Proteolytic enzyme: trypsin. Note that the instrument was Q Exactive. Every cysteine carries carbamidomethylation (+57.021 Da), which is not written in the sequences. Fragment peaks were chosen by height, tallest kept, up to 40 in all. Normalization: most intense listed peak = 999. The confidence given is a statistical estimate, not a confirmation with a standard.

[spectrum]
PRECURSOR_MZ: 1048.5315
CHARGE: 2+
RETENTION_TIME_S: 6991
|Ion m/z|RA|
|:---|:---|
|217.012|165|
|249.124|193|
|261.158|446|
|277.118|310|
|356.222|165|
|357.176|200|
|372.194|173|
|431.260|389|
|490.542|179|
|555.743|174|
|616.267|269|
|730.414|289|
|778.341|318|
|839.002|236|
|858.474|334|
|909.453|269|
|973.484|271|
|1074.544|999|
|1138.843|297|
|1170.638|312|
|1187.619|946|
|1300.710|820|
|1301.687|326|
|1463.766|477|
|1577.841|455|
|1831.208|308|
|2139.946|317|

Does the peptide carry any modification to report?
No reportable modification.

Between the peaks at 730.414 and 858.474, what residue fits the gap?
The separation is 128.060, consistent with glutamine (Q) at residue mass 128.059.

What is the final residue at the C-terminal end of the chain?
Lysine (K)

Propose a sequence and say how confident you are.
* EFLENYLLTDQGLEAVNK 0.99

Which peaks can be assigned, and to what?
261.158 = y2, 431.260 = y4, 730.414 = y7, 858.474 = y8, 973.484 = y9, 1074.544 = y10, 1187.619 = y11, 1300.710 = y12, 1463.766 = y13, 1577.841 = y14, 277.118 = b2, 372.194 = b3-H2O, 616.267 = b5-NH3, 778.341 = b6-H2O, 249.124 = a2, 357.176 = int. LEN

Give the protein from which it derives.
Maltose/maltodextrin-binding periplasmic protein (malE, P19576, Salmonella typhimurium), residues 304 to 321 (shared; other genes: 5).

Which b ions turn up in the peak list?
b2.

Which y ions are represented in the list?
y2, y4, y7, y8, y9, y10, y11, y12, y13 and y14.

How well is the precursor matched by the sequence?
m/z calculated: 1048.5310. Resulting error: +0.5 ppm.